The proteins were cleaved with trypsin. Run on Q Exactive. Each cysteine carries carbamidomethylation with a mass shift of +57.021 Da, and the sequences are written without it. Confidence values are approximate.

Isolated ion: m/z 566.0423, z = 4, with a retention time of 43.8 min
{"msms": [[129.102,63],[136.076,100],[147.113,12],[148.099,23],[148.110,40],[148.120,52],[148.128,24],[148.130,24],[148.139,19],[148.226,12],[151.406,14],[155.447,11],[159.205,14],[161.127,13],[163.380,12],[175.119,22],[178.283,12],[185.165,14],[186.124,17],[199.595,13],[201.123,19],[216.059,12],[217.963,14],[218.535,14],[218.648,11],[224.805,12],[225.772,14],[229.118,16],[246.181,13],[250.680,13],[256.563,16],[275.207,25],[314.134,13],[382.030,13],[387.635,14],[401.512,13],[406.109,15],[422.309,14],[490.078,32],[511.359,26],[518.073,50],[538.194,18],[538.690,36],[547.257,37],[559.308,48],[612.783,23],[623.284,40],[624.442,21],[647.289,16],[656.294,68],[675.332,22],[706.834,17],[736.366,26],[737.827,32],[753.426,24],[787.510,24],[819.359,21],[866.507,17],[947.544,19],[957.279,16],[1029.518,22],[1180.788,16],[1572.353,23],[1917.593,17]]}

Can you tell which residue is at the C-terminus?
Residue: arginine (R).

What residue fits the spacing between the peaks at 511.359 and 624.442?
Between the peaks lies a gap of 113.083, matching leucine or isoleucine (L/I), for which the residue mass is 113.084.

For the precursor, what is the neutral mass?
Neutral mass = 4 × (m/z − 1.00728) = 2260.140 Da.

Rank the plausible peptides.
AKVLVLYYSMYGHIETM[Oxidation]AR, firm, 99%

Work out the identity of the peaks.
| m/z | ion |
|---|---|
| 136.076 | imm. Y |
| 175.119 | y1+ |
| 511.359 | b5+ |
| 547.257 | y9++ |
| 612.783 | y10++ |
| 623.284 | y5+ |
| 624.442 | b6+ |
| 647.289 | y11-H2O++ |
| 656.294 | y11++ |
| 736.366 | y6+ |
| 737.827 | y12++ |
| 787.510 | b7+ |
| 819.359 | y13++ |
| 1029.518 | y9-CH4SO+ |

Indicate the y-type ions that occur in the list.
y1, y5, y6, y9, y10, y11, y12 and y13.